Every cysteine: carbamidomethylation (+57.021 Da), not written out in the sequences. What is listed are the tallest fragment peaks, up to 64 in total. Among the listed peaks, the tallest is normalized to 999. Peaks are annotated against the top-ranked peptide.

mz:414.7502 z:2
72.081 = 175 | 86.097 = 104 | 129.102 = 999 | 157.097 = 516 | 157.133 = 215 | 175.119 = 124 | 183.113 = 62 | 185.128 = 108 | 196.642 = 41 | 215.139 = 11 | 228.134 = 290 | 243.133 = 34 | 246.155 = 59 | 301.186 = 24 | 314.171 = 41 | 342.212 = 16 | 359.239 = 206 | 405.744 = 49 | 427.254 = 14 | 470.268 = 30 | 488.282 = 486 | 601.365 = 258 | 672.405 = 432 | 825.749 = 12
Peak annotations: y1 +R at 175.119; y2 +A at 246.155; y3 +L at 359.239; y4 +E at 488.282; y5 +L at 601.365; y5(2+) at 301.186; y6 +A at 672.405; b2 +GV at 157.097; b3 +A at 228.134; y3-NH3 at 342.212; y4-H2O at 470.268; a2 at 129.102; p-H2O(2+) at 405.744; AL-CO internal at 157.133; AL internal at 185.128; LE-CO internal at 215.139; LE internal at 243.133; ALE internal at 314.171; ALEL internal at 427.254; Imm-V at 72.081; Imm-L/I at 86.097
Assignment: GVALELAR [very strong]
Calculated mass: 827.4865 Da
Precursor error: -0.8 ppm
Intensity explained: 97%
From protein: Putative tetrahydroxynaphthalene reductase (teh, A7DWM4)
Position in protein: 27-34
Species: Sordaria macrospora
Precursor neutral mass: 827.486 Da

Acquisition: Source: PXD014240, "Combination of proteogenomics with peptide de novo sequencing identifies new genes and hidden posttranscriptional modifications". This one is from Sordaria macrospora. Sample conditions: strain: R19027 (wild type); genotype: wild type; genome: PRJNA391581; material: mycelium; time: 7 days; medium: BMM liquid medium; method: trypsin digestion, pH 8. Protein cleavage by trypsin.